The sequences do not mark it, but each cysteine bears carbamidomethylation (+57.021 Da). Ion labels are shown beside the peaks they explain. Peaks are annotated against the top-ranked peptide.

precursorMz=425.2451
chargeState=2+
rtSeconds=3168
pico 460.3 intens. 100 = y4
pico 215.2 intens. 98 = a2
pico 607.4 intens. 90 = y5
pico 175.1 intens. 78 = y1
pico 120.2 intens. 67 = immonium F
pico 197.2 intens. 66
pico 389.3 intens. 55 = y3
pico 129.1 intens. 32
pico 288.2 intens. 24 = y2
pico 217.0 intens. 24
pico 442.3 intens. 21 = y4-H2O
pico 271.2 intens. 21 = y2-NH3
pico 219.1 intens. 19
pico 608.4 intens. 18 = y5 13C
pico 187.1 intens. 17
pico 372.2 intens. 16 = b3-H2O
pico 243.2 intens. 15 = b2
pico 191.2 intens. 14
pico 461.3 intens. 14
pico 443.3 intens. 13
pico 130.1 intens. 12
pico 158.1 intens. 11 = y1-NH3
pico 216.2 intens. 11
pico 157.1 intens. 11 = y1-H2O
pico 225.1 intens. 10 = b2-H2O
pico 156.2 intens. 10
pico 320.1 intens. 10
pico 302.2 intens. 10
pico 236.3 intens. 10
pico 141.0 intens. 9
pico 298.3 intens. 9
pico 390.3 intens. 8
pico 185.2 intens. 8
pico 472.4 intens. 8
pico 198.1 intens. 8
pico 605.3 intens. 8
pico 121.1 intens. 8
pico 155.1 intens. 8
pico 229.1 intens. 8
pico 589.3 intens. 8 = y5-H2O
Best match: ELFATLR, probability 99%
Modified residues: none
Theoretical neutral mass: 848.4756 Da
Share of listed intensity explained: 65%
Bond coverage: 5 of 6
From protein: Phosphogluconate dehydratase (edd, A0QP89)
Location: 586-592
Measured neutral mass: 848.476 Da

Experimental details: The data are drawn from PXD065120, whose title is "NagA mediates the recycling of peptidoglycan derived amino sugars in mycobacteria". In terms of species, the sample is from Mycolicibacterium smegmatis. Conditions of this sample: material: whole cells; medium: Middlebrook 7H9; time: mid-exponential phase (OD600 0.8); genotype: wild type. Cleavage enzyme: trypsin. Recorded on Orbitrap Fusion. Fragments were measured at unit resolution, so match them within 0.5 m/z.